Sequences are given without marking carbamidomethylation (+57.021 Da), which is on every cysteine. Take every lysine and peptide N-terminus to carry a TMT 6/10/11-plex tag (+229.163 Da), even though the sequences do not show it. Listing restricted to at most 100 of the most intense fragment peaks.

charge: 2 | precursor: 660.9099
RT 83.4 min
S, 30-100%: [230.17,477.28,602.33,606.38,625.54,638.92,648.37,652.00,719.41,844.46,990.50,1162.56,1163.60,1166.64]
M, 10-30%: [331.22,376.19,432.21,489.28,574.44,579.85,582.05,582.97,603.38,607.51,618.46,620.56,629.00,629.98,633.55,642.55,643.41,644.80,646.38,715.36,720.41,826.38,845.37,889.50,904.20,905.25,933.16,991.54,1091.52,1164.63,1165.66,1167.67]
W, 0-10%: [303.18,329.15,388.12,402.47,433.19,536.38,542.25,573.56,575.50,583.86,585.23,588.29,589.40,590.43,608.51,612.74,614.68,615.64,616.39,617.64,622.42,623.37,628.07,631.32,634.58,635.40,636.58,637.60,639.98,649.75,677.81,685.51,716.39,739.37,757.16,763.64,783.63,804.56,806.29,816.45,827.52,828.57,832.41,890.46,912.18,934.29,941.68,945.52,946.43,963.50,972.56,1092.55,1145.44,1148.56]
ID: TTGIIETK
Assignment confidence: very strong, 99%
Alternatives: none
Elemental formula: C53[13C]8H107N11[15N]2O18 | Calculated monoisotopic mass: 1319.8066 Da | Backbone bonds with an ion: 7 of 7 | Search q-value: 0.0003 | Source protein: Guanine nucleotide-binding protein G(t) subunit alpha-2 (Gnat2, P50149) | Residues: 181-188 | Species: Mus musculus
What each peak is:
- a1, 303.18
- b1, 331.22
- y1, 376.19
- b2, 432.21
- y2, 477.28
- b3, 489.28
- y3-H2O, 588.29
- b4, 602.33
- b4 iso1, 603.38
- y3, 606.38
- y3 iso1, 607.51
- precursor-H2O 2+, 652.00
- b5, 715.36
- b5 iso1, 716.39
- y4, 719.41
- y4 iso1, 720.41
- a6, 816.45
- b6-H2O, 826.38
- b6-H2O iso1, 827.52
- y5, 832.41
- b6, 844.46
- b6 iso1, 845.37
- y6, 889.50
- y6 iso1, 890.46
- b7, 945.52
- b7 iso1, 946.43
- y7-H2O, 972.56
- y7, 990.50
- y7 iso1, 991.54

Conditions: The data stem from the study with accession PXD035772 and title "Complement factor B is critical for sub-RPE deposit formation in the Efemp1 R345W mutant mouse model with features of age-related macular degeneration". organism=Mus musculus. The peptides come from proteins digested with trypsin. Mass spectrometer Orbitrap Fusion Lumos, fragmentation CID. Low-resolution MS/MS; allow 0.5 m/z on fragment masses.